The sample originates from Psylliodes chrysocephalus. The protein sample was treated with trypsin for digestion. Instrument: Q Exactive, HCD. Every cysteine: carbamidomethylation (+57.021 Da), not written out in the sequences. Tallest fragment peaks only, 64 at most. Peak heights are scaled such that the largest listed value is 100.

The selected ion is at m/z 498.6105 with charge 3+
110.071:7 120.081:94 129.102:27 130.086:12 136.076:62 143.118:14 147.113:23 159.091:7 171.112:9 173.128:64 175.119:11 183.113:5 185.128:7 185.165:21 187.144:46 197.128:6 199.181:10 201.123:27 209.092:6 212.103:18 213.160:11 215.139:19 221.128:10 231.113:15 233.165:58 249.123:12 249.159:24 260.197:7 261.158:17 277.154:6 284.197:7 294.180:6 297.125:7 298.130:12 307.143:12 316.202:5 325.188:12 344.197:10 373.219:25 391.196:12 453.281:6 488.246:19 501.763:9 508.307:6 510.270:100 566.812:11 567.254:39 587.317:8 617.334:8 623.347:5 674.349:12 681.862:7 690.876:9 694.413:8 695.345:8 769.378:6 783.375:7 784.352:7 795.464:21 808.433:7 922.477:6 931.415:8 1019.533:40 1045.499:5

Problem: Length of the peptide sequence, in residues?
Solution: Residue count: 12.

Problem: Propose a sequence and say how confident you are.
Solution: {"IFTLPNLKPYCK": "99%"}

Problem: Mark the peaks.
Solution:
mz,ion
120.081,imm F
129.102,y1-H2O
130.086,y1-NH3
136.076,imm Y
147.113,y1
187.144,int(TL-CO)
197.128,int(TL-H2O)
212.103,int(PN)
215.139,int(TL)
221.128,int(FT-CO)
231.113,int(FT-H2O)
233.165,a2
249.123,int(FT)
261.158,b2
307.143,y2
325.188,int(LPN)
344.197,b3-H2O
453.281,int(PNLK)
501.763,y8-NH3 2+
510.270,y8 2+
566.812,y9 2+
567.254,y4
617.334,y10 2+
674.349,b11 2+
681.862,y11-H2O 2+
690.876,y11 2+
695.345,y5
808.433,y6
922.477,y7
1019.533,y8

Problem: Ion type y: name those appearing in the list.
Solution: y1, y2, y4, y5, y6, y7, y8, y9, y10 and y11.